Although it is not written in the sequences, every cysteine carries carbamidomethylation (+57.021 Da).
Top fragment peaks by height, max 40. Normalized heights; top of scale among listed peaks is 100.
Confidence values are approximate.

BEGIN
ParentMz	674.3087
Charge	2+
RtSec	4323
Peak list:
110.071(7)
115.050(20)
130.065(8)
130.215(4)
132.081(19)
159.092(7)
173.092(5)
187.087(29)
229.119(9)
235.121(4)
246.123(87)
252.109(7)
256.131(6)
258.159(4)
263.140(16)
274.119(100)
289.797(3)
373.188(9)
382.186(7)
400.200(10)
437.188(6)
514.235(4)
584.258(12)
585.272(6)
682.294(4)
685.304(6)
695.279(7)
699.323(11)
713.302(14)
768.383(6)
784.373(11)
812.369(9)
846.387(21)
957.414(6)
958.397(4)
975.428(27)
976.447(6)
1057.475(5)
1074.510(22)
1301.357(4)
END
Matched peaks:
y_2+ +PF: 263.140
y_3+ +H: 400.200
y_4+ +N: 514.235
y_5+ +A: 585.272
y_6+ +N: 699.323
y_7+ +F: 846.387
y_8+ +E: 975.428
y_9+ +V: 1074.510
b_2+ +SW: 274.119
b_3+ +V: 373.188
y_3-H2O+: 382.186
y_6-NH3+: 682.294
y_8-H2O+: 957.414
y_8-NH3+: 958.397
y_9-NH3+: 1057.475
a_2+: 246.123
VE internal: 229.119
HP internal: 235.121
NH internal: 252.109
NANH internal: 437.188
imm H: 110.071
imm W: 159.092
Top hit: SWVEFNANHPF
Probability correct: 99%
Alternatives: none in contention
Modified residues: none
Chemical formula: C64H82N16O17
Matched intensity: 69%
Bond coverage: 8 of 10
Protein: Serpin B12 (SERPINB12, Q96P63)
Position in protein: 374-384
Protein's organism: Homo sapiens
Residues whose order the peaks leave open: S1-W2, P10-F11

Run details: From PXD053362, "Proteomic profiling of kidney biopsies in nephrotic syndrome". Source species: Homo sapiens. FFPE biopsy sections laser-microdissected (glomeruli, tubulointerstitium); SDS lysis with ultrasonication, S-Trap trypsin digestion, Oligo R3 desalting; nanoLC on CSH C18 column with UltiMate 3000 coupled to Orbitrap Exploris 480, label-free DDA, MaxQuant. Sample details: material: laser-microdissected kidney biopsy tissue (FFPE); clinical group: idiopathic nephrotic syndrome. The peptides result from digestion with trypsin. Instrument used: Orbitrap Exploris 480. Fragmentation used: HCD.